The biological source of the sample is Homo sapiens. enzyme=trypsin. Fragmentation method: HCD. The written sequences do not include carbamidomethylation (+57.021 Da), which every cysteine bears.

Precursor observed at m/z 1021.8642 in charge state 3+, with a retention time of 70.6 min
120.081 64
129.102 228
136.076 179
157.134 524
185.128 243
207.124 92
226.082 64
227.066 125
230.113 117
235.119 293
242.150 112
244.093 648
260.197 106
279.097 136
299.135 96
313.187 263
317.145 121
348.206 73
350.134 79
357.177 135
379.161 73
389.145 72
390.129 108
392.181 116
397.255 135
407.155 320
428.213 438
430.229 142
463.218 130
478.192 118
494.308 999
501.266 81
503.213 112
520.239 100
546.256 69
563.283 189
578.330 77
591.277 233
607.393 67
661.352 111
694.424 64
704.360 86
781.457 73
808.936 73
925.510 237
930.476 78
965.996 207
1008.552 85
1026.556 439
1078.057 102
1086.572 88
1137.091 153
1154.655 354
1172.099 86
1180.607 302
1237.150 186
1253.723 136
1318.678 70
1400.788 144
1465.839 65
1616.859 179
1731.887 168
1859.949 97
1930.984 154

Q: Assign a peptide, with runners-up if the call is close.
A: AIQDYLSTQLAQDSEFVKTGSSSLPHLK [99%]

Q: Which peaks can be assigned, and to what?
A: 260.197: y2 | 397.255: y3 | 494.308: y4 | 607.393: y5 | 694.424: y6 | 781.457: y7 | 925.510: y9 | 1026.556: y10 | 1154.655: y11 | 1253.723: y12 | 1400.788: y13 | 1616.859: y15 | 808.936: y15++ | 1731.887: y16 | 1859.949: y17 | 930.476: y17++ | 1930.984: y18 | 965.996: y18++ | 1086.572: y20++ | 1137.091: y21++ | 1180.607: y22++ | 1237.150: y23++ | 1318.678: y24++ | 185.128: b2 | 313.187: b3 | 428.213: b4 | 591.277: b5 | 704.360: b6 | 129.102: y1-H2O | 1008.552: y10-H2O | 1078.057: y20-NH3++ | 1172.099: y22-NH3++ | 157.134: a2 | 563.283: a5 | 207.124: internal PH-CO | 230.113: internal TQ | 235.119: internal PH | 242.150: internal IQ | 244.093: internal QD | 279.097: internal DY | 299.135: internal STQ-H2O | 317.145: internal STQ | 357.177: internal IQD | 392.181: internal DYL | 407.155: internal QDY | 430.229: internal LSTQ | 463.218: internal SEFV | 520.239: internal IQDY | 120.081: F immonium | 136.076: Y immonium

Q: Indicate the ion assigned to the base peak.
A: m/z 494.308: y4, the last 4 residues (PHLK), charge 1+.